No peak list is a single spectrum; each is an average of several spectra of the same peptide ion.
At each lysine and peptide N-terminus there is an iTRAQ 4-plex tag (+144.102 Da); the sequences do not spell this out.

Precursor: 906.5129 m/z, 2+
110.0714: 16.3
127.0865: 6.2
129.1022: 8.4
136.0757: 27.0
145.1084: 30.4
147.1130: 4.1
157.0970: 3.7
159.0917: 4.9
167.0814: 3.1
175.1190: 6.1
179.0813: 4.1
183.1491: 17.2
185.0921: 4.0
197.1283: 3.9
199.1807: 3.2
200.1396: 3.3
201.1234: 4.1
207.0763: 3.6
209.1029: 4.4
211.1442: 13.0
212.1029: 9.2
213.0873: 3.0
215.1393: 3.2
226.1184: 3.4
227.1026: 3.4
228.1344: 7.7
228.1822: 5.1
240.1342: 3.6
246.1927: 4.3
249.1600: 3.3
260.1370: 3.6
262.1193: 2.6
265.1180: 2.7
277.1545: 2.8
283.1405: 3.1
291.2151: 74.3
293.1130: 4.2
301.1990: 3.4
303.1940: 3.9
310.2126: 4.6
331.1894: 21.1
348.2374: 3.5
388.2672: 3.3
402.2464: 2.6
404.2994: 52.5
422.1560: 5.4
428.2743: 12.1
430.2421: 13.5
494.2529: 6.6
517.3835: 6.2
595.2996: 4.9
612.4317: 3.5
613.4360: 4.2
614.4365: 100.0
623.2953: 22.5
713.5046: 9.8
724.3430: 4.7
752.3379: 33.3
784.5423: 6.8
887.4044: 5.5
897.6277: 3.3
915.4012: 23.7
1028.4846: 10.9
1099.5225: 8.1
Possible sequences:
1. WYEEYLAVPIIK (prob. 99%)
Modified residues: only the fixed ones
Intensity explained: 75%
Bonds covered: 11 of 11
Protein: Proline--tRNA ligase (proRS, Q8I5R7)
Protein positions: 434-445
Peak identities:
  614.4365 y4
  291.2151 y1
  404.2994 y2
  752.3379 b4
  145.1084 tag ion
  136.0757 immonium Y
  915.4012 b5
  623.2953 b3
  331.1894 b1
  183.1491 int PI-CO
  211.1442 int PI
  1028.4846 b6
  713.5046 y5
  1099.5225 b7
  784.5423 y6
  494.2529 b2
  517.3835 y3
  887.4044 a5
  422.1560 int YEE
  159.0917 immonium W
  595.2996 a3
  724.3430 a4
  310.2126 int VPI
  293.1130 int YE
  303.1940 a1
  197.1283 int VP
  249.1600 int YL-CO
  897.6277 y7
  277.1545 int YL
  265.1180 int YE-CO

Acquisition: The sample originates from Plasmodium falciparum. The technique used to fragment the peptides was HCD.